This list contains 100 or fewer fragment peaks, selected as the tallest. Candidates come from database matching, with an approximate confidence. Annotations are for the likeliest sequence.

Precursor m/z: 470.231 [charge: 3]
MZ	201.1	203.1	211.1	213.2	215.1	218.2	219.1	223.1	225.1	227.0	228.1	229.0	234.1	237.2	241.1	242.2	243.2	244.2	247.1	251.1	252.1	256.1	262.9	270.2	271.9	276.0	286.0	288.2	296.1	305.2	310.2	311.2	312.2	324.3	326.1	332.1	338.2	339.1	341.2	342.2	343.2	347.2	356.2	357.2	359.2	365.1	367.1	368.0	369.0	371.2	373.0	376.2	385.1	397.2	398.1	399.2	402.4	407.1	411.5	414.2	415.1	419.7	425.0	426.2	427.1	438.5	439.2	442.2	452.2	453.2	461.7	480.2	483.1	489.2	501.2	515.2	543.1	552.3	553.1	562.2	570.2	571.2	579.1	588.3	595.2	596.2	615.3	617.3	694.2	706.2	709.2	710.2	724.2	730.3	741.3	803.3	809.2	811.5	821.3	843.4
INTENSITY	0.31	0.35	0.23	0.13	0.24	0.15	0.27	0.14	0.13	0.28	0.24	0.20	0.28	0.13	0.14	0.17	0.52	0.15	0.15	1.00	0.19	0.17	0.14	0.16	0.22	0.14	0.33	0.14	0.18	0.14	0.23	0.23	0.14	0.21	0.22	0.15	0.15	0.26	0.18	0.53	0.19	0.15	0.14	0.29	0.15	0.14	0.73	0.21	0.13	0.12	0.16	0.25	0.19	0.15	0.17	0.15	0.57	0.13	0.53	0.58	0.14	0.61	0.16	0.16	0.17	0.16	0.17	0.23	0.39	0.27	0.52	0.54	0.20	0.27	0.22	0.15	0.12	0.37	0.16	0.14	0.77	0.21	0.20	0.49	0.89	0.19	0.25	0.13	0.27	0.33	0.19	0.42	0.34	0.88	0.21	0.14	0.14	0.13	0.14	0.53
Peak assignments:
223.1,a2
251.1,b2
310.2,y2
367.1,y3
368.0,y3 M+1
411.5,y7++
414.2,b3
415.1,b3 M+1
480.2,y4
501.2,b4
588.3,b5
595.2,y5
596.2,y5 M+1
724.2,y6
821.3,y7
Peptide: LHYSSPEDIGYK (confidence 0.99)
Chemical formula: C64H93N15O21
Bonds covered: 9 of 11
Protein: Thiamine-monophosphate kinase (thiL, O05514)
Protein positions: 54-65
Organism: Bacillus subtilis
Observed mass: 1407.671 Da
Stretches of unproven order: L1-H2, Y11-K12

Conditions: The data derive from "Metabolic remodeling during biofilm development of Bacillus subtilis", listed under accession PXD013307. Organism of origin: Bacillus subtilis subsp. subtilis NCIB 3610 = ATCC 6051 = DSM 10. Proteins were digested with trypsin. The experiment used HCD for fragmentation. The fragment scans are low resolution (about ±0.5 m/z).